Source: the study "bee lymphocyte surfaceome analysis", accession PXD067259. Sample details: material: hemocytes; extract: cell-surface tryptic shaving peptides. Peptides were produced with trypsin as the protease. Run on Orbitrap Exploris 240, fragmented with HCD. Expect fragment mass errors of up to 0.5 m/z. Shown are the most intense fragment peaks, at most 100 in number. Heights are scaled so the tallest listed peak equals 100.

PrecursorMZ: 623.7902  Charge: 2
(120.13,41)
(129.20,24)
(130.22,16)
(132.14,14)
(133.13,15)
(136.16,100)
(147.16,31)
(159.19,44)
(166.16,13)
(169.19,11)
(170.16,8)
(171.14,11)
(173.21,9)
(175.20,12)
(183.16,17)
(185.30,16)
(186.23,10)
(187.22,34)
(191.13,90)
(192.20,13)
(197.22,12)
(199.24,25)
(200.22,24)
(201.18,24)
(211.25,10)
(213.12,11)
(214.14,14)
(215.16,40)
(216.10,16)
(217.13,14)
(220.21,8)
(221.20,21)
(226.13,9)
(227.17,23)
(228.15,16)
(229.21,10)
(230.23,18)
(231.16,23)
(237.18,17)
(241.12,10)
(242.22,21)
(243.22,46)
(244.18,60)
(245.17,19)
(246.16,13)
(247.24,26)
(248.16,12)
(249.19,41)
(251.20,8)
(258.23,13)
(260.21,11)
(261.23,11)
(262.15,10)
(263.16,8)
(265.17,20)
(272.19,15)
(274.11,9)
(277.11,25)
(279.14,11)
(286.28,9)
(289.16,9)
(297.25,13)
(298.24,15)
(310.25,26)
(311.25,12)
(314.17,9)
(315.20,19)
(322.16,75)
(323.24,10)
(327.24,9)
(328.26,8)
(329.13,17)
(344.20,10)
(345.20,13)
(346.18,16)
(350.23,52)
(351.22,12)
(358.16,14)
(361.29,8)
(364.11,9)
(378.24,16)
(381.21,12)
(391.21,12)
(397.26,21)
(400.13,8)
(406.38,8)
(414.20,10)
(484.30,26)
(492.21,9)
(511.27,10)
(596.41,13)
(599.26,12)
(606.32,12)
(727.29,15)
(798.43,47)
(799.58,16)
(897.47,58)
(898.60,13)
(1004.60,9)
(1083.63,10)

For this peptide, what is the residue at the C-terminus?
Lysine (K)

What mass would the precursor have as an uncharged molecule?
From (m/z − 1.00728) × 2 we get 1245.566 Da.

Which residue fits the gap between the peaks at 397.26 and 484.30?
Spacing 87.04 -> serine (S), residue mass 87.03.

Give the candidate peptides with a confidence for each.
YWVAQDSSYK
Match probability: 99%

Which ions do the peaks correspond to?
  322.16 a2
  897.47 y8
  350.23 b2
  798.43 y7
  159.19 imm W
  147.16 y1
  484.30 y4
  310.25 y2
  129.20 y1-H2O
  397.26 y3
  799.58 y7 iso1
  727.29 y6
  898.60 y8 iso1
  351.22 b2 iso1
  599.26 y5
  1083.63 y9
  400.13 y7²⁺

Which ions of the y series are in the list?
y1, y2, y3, y4, y5, y6, y7, y8 and y9.

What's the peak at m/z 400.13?
Assignment for m/z 400.13: y7²⁺, i.e. the last 7 residues (AQDSSYK), charge 2+.

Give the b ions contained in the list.
b2.

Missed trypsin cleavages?
The peptide contains none.